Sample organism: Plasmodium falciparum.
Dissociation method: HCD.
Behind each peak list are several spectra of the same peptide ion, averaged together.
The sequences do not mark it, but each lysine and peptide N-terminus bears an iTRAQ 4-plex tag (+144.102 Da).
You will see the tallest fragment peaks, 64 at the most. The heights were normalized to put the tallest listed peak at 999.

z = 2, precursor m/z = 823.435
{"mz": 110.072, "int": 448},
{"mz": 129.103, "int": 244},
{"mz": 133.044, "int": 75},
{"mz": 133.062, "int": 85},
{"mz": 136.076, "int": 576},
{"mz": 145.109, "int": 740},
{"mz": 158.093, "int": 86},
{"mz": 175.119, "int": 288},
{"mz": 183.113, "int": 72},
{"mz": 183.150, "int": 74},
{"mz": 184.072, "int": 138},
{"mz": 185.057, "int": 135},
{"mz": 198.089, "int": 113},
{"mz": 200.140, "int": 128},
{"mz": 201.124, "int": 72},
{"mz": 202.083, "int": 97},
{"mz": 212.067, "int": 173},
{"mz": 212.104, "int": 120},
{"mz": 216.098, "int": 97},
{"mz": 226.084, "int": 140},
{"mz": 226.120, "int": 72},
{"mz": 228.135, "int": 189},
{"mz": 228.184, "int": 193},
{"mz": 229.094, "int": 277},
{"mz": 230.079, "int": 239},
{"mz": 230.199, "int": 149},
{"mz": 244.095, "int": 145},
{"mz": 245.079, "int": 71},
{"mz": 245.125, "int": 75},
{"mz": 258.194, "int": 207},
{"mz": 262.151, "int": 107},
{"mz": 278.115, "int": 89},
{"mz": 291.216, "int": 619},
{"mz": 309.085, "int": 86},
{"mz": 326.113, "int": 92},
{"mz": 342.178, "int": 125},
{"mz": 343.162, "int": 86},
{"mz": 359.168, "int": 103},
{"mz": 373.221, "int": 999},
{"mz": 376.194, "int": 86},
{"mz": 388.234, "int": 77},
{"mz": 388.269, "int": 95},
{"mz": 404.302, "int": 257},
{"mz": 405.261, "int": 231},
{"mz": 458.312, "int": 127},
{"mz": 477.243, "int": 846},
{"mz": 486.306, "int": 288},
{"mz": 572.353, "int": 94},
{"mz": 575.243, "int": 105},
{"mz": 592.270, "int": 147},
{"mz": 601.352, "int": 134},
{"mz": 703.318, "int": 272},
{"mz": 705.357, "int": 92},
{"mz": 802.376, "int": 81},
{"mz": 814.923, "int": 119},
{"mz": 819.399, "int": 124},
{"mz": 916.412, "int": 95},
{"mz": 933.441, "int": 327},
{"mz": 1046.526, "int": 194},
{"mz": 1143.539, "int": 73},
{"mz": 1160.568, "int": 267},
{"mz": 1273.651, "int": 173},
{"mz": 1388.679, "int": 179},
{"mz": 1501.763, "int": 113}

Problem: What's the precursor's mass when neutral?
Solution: 1644.855 Da, which is the difference m/z − 1.00728 multiplied by 2.

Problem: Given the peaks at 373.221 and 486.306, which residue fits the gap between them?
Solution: Gap 113.085: leucine or isoleucine (L/I), residue mass 113.084.

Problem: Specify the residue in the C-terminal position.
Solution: It is arginine (R).

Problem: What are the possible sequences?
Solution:
1. IDLNINNIDTNSR: confident

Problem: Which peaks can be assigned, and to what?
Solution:
175.119 → y1+ +R
262.151 → y2+ +S
376.194 → y3+ +N
477.243 → y4+ +T
592.270 → y5+ +D
705.357 → y6+ +I
819.399 → y7+ +N
933.441 → y8+ +N
1046.526 → y9+ +I
1160.568 → y10+ +N
1273.651 → y11+ +L
1388.679 → y12+ +D
258.194 → b1+ +I
373.221 → b2+ +D
486.306 → b3+ +L
158.093 → y1-NH3+
245.125 → y2-NH3+
359.168 → y3-NH3+
575.243 → y5-NH3+
802.376 → y7-NH3+
916.412 → y8-NH3+
1143.539 → y10-NH3+
230.199 → a1+
458.312 → a3+
814.923 → parent-NH3++
184.072 → int. NS-H2O
198.089 → int. TN-H2O
200.140 → int. LN-CO
202.083 → int. NS
216.098 → int. TN
228.135 → int. LN
229.094 → int. NN
342.178 → int. NIN
343.162 → int. DLN
145.109 → whole tag

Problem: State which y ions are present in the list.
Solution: y1, y2, y3, y4, y5, y6, y7, y8, y9, y10, y11 and y12.

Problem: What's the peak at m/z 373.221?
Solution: Assignment for m/z 373.221: b2+, i.e. the first 2 residues (ID), charge 1+.